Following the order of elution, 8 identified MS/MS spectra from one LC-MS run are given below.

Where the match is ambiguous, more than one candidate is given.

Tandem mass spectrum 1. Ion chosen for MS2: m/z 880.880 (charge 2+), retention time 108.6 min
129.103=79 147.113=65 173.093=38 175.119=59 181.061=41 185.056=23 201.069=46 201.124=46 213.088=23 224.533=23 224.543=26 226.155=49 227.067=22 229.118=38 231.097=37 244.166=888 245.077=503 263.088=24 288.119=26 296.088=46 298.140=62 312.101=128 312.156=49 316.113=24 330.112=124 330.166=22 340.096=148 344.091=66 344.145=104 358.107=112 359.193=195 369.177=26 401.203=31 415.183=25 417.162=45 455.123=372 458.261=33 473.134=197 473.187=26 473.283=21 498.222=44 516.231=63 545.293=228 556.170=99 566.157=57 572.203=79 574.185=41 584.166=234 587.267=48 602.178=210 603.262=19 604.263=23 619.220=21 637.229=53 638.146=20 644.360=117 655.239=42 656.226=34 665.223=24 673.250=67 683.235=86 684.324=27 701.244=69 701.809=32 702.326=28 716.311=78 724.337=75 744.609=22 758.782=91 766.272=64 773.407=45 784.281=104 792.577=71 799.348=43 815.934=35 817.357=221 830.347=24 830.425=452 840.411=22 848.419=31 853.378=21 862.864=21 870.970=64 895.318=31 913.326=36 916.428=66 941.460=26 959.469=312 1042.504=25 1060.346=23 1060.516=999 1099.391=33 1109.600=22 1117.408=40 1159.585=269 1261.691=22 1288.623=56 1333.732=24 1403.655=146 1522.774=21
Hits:
1. EC[Nethylmaleimide]DEVTEGEVSVDPK, probability 0.99
Fragment assignments: y1-H2O = 129.103, y1 = 147.113, int VT = 201.124, int DP = 213.088, y2-H2O = 226.155, int DE-H2O = 227.067, int EV = 229.118, int TE = 231.097, y2 = 244.166, int DE = 245.077, int TEG = 288.119, int VDP = 312.156, int EGE = 316.113, a2 = 330.112, int EVT = 330.166, b2-H2O = 340.096, int C[Nethylmaleimide]D = 344.091, int DEV = 344.145, b2 = 358.107, y3 = 359.193, int VSVD = 401.203, int EGEV = 415.183, int TEGE = 417.162, b3-H2O = 455.123, y4 = 458.261, b3 = 473.134, y5 = 545.293, int C[Nethylmaleimide]DEV = 572.203, a4 = 574.185, b4-H2O = 584.166, b4 = 602.178, y6 = 644.360, a5 = 673.250, b5-H2O = 683.235, b5 = 701.244, y13^2 = 702.326, y7 = 773.407, b6-H2O = 784.281, y8 = 830.425, b7-H2O = 913.326, y9-H2O = 941.460, y9 = 959.469, y10-H2O = 1042.504, y10 = 1060.516, b9-H2O = 1099.391, b9 = 1117.408, y11 = 1159.585, y12 = 1288.623, y13 = 1403.655

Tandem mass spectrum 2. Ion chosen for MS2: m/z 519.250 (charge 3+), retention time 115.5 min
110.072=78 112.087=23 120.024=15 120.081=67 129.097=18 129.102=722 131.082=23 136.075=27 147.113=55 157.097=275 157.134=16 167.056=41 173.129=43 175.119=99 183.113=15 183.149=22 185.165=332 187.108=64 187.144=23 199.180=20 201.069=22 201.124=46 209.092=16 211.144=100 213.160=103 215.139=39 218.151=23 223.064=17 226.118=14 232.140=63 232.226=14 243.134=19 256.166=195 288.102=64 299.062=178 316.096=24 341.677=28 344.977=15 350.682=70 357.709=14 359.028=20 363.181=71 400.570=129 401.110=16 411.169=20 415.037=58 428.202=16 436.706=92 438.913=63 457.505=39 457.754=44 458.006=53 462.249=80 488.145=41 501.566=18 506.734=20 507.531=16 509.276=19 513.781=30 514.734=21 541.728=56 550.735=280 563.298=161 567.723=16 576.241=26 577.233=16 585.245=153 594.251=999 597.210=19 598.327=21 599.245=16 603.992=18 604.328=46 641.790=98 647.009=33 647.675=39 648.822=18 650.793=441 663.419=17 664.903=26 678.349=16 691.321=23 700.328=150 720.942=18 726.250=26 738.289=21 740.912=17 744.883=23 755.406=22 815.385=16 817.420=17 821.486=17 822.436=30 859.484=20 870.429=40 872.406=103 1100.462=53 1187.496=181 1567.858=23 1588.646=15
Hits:
1. GVVISC[Nethylmaleimide]GDHTVMGR, probability 0.99
Fragment assignments: imm H = 110.072, imm R-NH3 = 112.087, a2 = 129.102, b2 = 157.097, int IS-CO = 173.129, y1 = 175.119, int IS-H2O = 183.113, int VI-CO = 185.165, int IS = 201.124, int VI = 213.160, y2 = 232.140, b3 = 256.166, int SC[Nethylmaleimide]-CO = 288.102, int SC[Nethylmaleimide] = 316.096, y6-H2O^2 = 341.677, y6^2 = 350.682, y3 = 363.181, int C[Nethylmaleimide]GD = 401.110, y8^2 = 436.706, y4 = 462.249, int SC[Nethylmaleimide]GD = 488.145, y9-H2O^2 = 541.728, y9^2 = 550.735, y5 = 563.298, y10-H2O^2 = 585.245, y10^2 = 594.251, y11-H2O^2 = 641.790, y11^2 = 650.793, b13^2 = 691.321, y12^2 = 700.328, y7 = 815.385, y8 = 872.406, y9 = 1100.462, y10 = 1187.496

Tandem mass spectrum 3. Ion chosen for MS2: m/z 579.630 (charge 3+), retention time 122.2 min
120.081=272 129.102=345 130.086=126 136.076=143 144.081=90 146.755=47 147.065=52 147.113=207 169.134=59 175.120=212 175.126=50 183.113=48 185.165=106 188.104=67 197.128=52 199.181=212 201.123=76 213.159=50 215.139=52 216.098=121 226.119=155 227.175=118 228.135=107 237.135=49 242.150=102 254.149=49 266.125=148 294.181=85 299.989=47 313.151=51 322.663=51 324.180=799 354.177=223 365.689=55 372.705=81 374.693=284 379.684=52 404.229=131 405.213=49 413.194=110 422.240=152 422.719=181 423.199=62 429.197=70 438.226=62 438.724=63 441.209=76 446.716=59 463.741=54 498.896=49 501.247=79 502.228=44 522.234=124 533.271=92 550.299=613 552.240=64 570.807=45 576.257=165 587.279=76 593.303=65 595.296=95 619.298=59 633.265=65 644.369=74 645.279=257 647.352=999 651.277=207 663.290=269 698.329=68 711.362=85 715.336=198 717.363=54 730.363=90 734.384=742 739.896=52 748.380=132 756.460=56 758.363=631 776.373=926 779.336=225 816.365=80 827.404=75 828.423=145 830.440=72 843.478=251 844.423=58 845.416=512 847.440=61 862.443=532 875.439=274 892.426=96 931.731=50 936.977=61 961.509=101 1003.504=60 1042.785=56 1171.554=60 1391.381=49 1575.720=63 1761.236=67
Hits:
1. AGHFYSLVQSPQQFK, probability 0.99
Fragment assignments: imm F = 120.081, y1-H2O = 129.102, y1-NH3 = 130.086, imm Y = 136.076, y1 = 147.113, int SL-H2O = 183.113, int LV-CO = 185.165, int QS-CO = 188.104, int SL = 201.123, int LV = 213.159, int QS = 216.098, int PQ = 226.119, int VQ = 228.135, b3 = 266.125, y2 = 294.181, int QSP = 313.151, y5^2 = 324.180, int PQQ = 354.177, b7-H2O^2 = 379.684, y3-H2O = 404.229, y3-NH3 = 405.213, b4 = 413.194, y3 = 422.240, y7-H2O^2 = 422.719, b8^2 = 438.226, b8^2 13C = 438.724, int QSPQ = 441.209, int PQQF = 501.247, y4-NH3 = 533.271, y4 = 550.299, b5 = 576.257, b6-H2O = 645.279, y5 = 647.352, b6 = 663.290, y6-NH3 = 717.363, y6 = 734.384, a7 = 748.380, b7-H2O = 758.363, b7 = 776.373, y7-NH3 = 845.416, y7 = 862.443, b8 = 875.439, y8 = 961.509, b9 = 1003.504

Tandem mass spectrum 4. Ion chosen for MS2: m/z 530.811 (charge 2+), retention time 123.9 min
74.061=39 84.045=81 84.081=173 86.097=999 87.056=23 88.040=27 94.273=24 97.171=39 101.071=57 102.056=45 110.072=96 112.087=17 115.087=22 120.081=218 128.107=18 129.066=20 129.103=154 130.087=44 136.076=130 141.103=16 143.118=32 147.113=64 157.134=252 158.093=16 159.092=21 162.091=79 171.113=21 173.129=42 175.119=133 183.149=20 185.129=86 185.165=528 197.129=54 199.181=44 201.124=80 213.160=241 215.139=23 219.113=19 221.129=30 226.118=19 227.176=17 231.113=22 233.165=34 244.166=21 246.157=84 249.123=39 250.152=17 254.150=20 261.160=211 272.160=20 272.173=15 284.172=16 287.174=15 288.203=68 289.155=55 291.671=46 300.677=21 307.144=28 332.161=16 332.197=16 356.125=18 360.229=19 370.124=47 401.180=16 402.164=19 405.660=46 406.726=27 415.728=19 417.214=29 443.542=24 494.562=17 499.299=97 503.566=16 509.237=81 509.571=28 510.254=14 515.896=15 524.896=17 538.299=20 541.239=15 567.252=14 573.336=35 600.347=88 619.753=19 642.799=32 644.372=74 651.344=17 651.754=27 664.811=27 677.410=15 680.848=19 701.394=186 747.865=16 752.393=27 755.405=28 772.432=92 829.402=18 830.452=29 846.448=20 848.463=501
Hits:
1. VIFTTPNLR, probability 0.99
Fragment assignments: imm T = 74.061, imm L/I = 86.097, imm N = 87.056, imm R-NH3 = 112.087, imm F = 120.081, y1-NH3 = 158.093, y1 = 175.119, a2 = 185.165, b2 = 213.160, int FT-CO = 221.129, int FT-H2O = 231.113, int IF-CO = 233.165, int FT = 249.123, y4^2 = 250.152, int IF = 261.160, y2 = 288.203, y5-H2O^2 = 291.671, y5^2 = 300.677, b3 = 360.229, y7-H2O^2 = 415.728, y4 = 499.299, y5 = 600.347, y6 = 701.394, b7-H2O = 755.405, y7-H2O = 830.452, y7 = 848.463

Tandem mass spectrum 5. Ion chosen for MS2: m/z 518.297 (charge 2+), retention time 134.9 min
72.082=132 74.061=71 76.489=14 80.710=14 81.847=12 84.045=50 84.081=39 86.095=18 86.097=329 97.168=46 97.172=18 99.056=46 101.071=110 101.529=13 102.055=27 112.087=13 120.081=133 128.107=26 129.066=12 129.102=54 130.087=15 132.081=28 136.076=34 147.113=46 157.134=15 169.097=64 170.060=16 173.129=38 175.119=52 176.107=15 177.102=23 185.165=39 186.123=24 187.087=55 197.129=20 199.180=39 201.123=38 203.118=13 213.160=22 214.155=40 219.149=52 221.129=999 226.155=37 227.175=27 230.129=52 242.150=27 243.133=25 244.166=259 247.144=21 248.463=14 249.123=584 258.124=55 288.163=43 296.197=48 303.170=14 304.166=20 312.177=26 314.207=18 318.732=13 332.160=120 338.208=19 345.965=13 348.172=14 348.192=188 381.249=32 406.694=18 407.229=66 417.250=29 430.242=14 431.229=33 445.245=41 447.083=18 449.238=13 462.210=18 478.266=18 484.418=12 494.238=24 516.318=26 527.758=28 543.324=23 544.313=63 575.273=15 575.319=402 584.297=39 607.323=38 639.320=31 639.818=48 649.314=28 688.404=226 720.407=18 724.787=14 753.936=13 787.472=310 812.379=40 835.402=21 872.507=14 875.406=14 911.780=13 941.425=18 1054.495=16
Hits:
1. TFVLPAYPK, probability 0.99
Fragment assignments: imm V = 72.082, a1 = 74.061, imm K-NH3 = 84.081, imm L/I = 86.097, imm F = 120.081, y1-H2O = 129.102, y1-NH3 = 130.087, imm Y = 136.076, y1 = 147.113, int PA = 169.097, int VL-CO = 185.165, int VL = 213.160, int FV-CO = 219.149, a2 = 221.129, y2-H2O = 226.155, y2 = 244.166, int FV = 247.144, b2 = 249.123, y5^2 = 288.163, int PAY = 332.160, b3 = 348.192, int VLPA = 381.249, y3 = 407.229, int LPAY = 445.245, y4 = 478.266, y5 = 575.319, y6 = 688.404, y7 = 787.472

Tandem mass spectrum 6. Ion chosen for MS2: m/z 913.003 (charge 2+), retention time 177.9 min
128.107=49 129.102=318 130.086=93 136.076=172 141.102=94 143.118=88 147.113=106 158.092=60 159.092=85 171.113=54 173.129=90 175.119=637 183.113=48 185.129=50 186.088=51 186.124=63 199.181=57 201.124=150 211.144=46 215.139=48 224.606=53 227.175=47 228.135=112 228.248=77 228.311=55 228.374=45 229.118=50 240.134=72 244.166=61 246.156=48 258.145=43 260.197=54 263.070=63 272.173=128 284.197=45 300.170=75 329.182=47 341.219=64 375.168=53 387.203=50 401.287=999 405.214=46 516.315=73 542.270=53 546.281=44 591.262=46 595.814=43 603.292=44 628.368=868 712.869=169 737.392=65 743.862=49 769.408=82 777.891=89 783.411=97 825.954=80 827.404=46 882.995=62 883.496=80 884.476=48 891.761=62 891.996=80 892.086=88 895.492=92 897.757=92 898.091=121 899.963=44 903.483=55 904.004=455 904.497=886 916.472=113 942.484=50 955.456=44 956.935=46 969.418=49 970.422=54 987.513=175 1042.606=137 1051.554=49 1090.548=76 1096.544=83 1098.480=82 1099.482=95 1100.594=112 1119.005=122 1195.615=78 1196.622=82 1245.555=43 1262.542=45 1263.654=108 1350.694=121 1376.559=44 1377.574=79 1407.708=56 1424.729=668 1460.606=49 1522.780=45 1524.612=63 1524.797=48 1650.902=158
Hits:
1. GIIGNDGRHYILDLLR, probability 0.90
Fragment assignments: imm Y = 136.076, a2 = 143.118, y1-NH3 = 158.092, b2 = 171.113, y1 = 175.119, int II-CO = 199.181, int LD-CO = 201.124, int II = 227.175, int LD = 229.118, b3 = 284.197, b4 = 341.219, y3 = 401.287, y4 = 516.315, b10^2 = 542.270, y10^2 = 628.368, b13^2 = 712.869, b14^2 = 769.408, b8 = 783.411, b15^2 = 825.954, precursor-H2O^2 = 904.004, precursor-NH3^2 = 904.497, y8 = 1042.606, b11 = 1196.622, b13-NH3 = 1407.708, b13 = 1424.729, y13-NH3 = 1524.797, b15 = 1650.902
Another precursor seems to contribute: FGVTASYLANADDLQIK (2+, m/z 913.47): y1 = 147.113, y2 = 260.197, b4 = 405.214, y8 = 916.472, y9 = 987.513, y10 = 1100.594, y11 = 1263.654, y12 = 1350.694, y14 = 1522.780

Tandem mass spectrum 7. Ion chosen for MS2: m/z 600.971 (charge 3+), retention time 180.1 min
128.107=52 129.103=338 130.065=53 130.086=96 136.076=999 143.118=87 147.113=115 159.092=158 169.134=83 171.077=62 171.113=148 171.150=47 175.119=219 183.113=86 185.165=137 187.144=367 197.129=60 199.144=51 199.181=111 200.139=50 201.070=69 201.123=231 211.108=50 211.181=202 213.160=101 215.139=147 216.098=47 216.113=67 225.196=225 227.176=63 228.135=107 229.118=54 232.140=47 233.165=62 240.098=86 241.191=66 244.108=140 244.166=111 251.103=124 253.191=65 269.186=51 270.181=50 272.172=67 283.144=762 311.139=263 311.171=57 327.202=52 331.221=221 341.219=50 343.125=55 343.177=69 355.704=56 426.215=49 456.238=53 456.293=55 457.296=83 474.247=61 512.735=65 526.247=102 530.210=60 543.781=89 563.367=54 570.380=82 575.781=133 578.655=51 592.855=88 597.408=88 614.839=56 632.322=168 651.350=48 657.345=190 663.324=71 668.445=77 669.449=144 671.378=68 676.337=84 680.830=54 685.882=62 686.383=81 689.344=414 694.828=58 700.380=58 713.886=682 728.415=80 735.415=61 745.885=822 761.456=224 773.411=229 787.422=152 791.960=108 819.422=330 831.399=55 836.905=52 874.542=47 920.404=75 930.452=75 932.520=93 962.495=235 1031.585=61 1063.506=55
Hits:
1. YFLNLVLM[Oxidation]DTEDRR, probability 0.99
Fragment assignments: imm Y = 136.076, y1 = 175.119, a2 = 283.144, b2 = 311.139, int NLV = 327.202, y2 = 331.221, int LNL = 341.219, y8^2 = 526.247, y9-CH4SO^2 = 543.781, y9^2 = 575.781, y10^2 = 632.322, b5 = 651.350, y11-CH4SO^2 = 657.345, y5 = 676.337, y11-NH3^2 = 680.830, y11^2 = 689.344, y12-CH4SO^2 = 713.886, y12^2 = 745.885, y13-CH4SO^2 = 787.422, y13^2 = 819.422

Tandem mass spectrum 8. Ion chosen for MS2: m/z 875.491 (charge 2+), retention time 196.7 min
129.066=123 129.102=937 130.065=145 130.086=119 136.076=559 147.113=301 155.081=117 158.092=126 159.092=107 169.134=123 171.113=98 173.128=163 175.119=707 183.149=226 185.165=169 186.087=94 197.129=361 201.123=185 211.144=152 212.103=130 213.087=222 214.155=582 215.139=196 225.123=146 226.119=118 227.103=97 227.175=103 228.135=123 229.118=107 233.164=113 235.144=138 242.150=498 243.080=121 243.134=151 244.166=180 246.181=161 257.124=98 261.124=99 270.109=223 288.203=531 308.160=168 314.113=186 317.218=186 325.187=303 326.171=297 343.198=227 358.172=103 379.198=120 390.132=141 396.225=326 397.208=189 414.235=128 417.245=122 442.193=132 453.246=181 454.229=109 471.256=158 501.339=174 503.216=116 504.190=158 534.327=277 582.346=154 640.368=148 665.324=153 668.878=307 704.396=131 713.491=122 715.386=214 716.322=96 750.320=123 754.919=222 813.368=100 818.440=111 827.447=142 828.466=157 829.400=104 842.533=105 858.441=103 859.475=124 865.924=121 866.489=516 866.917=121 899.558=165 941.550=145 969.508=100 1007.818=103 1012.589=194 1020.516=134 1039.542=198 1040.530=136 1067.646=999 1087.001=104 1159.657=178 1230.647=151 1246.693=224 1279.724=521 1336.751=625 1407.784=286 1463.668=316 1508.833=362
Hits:
1. QITAGPDPAGELVALAVK, probability 0.99
Fragment assignments: int AG = 129.066, y1-H2O = 129.102, y1-NH3 = 130.086, y1 = 147.113, int GP = 155.081, int VA = 171.113, int IT-H2O = 197.129, int PD = 213.087, a2 = 214.155, int IT = 215.139, b2-NH3 = 225.123, int AGP = 226.119, b2 = 242.150, int EL = 243.134, y2 = 246.181, int GPD = 270.109, y3 = 317.218, b3-H2O = 325.187, b3-NH3 = 326.171, b3 = 343.198, b4-H2O = 396.225, b4-NH3 = 397.208, b4 = 414.235, b5-H2O = 453.246, b5-NH3 = 454.229, b5 = 471.256, y5 = 501.339, y11^2 = 534.327, y13^2 = 640.368, b7-H2O = 665.324, y14^2 = 668.878, y15^2 = 704.396, y7 = 713.491, y16^2 = 754.919, y8 = 842.533, precursor-H2O^2 = 866.489, y9 = 899.558, y11 = 1067.646, y13 = 1279.724, y14 = 1336.751, y15 = 1407.784, y16 = 1508.833

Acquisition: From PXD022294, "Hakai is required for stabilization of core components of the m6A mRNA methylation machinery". The origin of the sample is Drosophila melanogaster. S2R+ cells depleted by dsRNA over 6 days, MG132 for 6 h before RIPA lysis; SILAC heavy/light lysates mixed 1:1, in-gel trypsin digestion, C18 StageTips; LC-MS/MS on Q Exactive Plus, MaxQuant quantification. Recorded for this sample: strain: S2R+; material: cells; genotype: control knockdown (lacZ dsRNA). Peptides were produced with trypsin as the protease. Spectra were acquired by HCD fragmentation; the instrument was Q Exactive Plus.